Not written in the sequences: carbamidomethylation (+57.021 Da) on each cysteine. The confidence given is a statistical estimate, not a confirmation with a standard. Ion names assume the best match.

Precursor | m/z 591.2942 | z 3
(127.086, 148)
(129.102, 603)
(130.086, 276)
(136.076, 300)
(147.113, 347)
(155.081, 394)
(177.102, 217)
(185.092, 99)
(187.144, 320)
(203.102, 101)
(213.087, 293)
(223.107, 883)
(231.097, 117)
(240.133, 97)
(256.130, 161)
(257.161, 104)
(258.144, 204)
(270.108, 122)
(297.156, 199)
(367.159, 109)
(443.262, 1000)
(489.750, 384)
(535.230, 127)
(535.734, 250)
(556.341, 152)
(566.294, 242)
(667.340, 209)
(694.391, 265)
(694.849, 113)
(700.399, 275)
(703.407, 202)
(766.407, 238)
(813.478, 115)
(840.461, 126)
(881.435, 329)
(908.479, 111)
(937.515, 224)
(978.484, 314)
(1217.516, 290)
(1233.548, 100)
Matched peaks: a2 = 127.086; y1-H2O = 129.102; y1-NH3 = 130.086; y1 = 147.113; b2 = 155.081; b3 = 256.130; y2-H2O = 257.161; y2-NH3 = 258.144; int PAQ = 297.156; b4-H2O = 367.159; y4 = 443.262; b10²⁺ = 535.230; y5 = 556.341; y6 = 703.407; y7 = 840.461; y8 = 937.515
Matches:
  PGTESFESPHFIPAQK 99%
Precursor error: +1.7 ppm
Matched intensity: 43%
Cleavages seen: 8 of 15
Cleavage: one end was not made by the enzyme

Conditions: Species of origin: Sordaria macrospora. Sample details: strain: R19027 (wild type); genotype: wild type; genome: PRJNA391581; material: mycelium; time: 7 days; medium: BMM liquid medium; method: trypsin digestion, pH 8. The enzyme used for digestion was trypsin.